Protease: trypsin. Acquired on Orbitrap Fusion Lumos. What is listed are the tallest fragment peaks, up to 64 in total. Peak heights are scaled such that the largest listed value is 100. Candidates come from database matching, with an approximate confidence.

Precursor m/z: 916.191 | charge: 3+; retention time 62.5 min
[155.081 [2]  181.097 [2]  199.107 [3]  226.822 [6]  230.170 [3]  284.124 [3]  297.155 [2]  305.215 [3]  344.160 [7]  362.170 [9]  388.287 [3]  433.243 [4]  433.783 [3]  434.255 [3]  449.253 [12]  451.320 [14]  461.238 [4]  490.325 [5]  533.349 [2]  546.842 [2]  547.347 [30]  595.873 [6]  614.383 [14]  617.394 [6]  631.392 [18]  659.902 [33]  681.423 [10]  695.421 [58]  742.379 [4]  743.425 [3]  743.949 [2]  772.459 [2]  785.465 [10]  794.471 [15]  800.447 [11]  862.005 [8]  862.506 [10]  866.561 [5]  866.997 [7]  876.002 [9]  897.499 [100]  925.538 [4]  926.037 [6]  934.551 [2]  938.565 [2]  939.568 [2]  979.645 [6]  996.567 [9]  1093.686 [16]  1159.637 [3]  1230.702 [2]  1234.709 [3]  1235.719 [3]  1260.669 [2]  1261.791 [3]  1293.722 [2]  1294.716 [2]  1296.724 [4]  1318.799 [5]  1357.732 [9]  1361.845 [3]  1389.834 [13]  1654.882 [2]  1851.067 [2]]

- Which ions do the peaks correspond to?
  [(897.50, "y5"), (695.42, "b8 2+"), (659.90, "b7 2+"), (547.35, "b4 2+"), (631.39, "b6 2+"), (1093.69, "b4"), (794.47, "b10 2+"), (451.32, "y1"), (614.38, "y2"), (1389.83, "b8"), (449.25, "y5 2+"), (800.45, "y4"), (785.47, "b10-H2O 2+"), (1357.73, "y9"), (362.17, "int. PTY"), (876.00, "b11 2+"), (996.57, "y6"), (344.16, "int. PTY-H2O"), (867.00, "b11-H2O 2+"), (979.65, "b3"), (595.87, "b5 2+"), (926.04, "b12 2+ isotope"), (866.56, "b2"), (490.33, "b3 2+"), (1318.80, "b7"), (925.54, "b12 2+"), (461.24, "int. PTYV"), (433.78, "b2 2+"), (434.26, "b1"), (284.12, "int. PGE"), (1361.85, "a8"), (1159.64, "y7"), (743.43, "y3"), (199.11, "int. PT"), (305.22, "tag ion"), (181.10, "int. PT-H2O"), (743.95, "b9 2+"), (155.08, "int. PG"), (1260.67, "y8"), (297.16, "int. PAGA")]

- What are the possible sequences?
  (+304.21)-EK(+304.21)INPAGAPTYVPGEYK(+304.21) - almost certain, 99%